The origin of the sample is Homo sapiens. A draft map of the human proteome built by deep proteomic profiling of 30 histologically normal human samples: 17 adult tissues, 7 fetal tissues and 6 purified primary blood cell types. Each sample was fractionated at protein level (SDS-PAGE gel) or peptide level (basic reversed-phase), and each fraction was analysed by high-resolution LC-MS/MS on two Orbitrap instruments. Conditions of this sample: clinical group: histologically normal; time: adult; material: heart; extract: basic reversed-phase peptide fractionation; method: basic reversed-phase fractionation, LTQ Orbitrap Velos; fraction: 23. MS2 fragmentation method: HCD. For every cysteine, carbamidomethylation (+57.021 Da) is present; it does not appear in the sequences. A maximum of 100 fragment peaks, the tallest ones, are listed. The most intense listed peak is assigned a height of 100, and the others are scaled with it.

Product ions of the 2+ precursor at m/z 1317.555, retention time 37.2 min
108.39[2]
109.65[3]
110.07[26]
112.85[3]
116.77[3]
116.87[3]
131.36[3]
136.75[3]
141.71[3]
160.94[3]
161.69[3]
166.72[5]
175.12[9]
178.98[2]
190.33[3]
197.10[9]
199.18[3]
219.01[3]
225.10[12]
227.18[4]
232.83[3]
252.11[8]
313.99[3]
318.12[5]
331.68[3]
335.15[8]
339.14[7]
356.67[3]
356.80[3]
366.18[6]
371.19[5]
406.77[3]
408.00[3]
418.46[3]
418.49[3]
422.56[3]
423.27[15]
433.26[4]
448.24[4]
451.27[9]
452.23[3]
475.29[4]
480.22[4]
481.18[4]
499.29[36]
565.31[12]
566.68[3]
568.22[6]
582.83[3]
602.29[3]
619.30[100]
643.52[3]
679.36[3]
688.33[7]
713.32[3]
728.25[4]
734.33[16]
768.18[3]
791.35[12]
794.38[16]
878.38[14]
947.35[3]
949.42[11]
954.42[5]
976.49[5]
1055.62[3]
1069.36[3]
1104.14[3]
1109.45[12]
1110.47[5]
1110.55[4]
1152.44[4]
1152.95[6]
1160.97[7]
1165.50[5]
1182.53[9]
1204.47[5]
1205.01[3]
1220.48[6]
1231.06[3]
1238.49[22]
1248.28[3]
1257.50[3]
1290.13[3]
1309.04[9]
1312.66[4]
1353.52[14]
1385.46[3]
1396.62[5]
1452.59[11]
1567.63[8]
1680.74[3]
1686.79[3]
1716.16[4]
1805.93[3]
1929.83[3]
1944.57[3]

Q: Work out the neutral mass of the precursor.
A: Using (m/z − 1.00728) × 2, the mass is 2633.095 Da.

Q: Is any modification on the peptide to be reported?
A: Yes, deamidation on N18.

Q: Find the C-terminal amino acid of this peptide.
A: R (arginine).

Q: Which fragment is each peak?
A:
  175.12 y1
  335.15 y2
  448.24 y3
  619.30 y5
  734.33 y6
  791.35 y7
  878.38 y8
  949.42 y9
  1109.45 y10
  1238.49 y11
  1353.52 y12
  1452.59 y13
  1567.63 y14
  1160.97 y20^2
  1204.47 y21^2
  227.18 b2
  451.27 b4
  565.31 b5
  679.36 b6
  794.38 b7
  954.42 b8
  1182.53 b10
  1396.62 b12
  318.12 y2-NH3
  1220.48 y11-H2O
  1152.44 y20-NH3^2
  433.26 b4-H2O
  1165.50 b10-NH3
  199.18 a2
  423.27 a4
  1309.04 prec-NH3^2
  197.10 internal SH-CO
  225.10 internal SH
  252.11 internal HN
  339.14 internal SHN
  452.23 internal LSHN
  481.18 internal HNND
  110.07 imm H
  1152.95 y20-NH3^2+i

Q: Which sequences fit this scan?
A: ILSHNNDCIDVDECASGN(+0.98)GNLCR 0.99

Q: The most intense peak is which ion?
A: Ion: y5. m/z: 619.30. Corresponds to the last 5 residues (GNLCR), charge 1+.

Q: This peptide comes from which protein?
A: Fibrillin-1 (FBN1, P35555), residues 1921 to 1943.

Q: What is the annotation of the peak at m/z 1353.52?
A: That peak, m/z 1353.52, is y12: the last 12 residues (DECASGNGNLCR), charge 1+.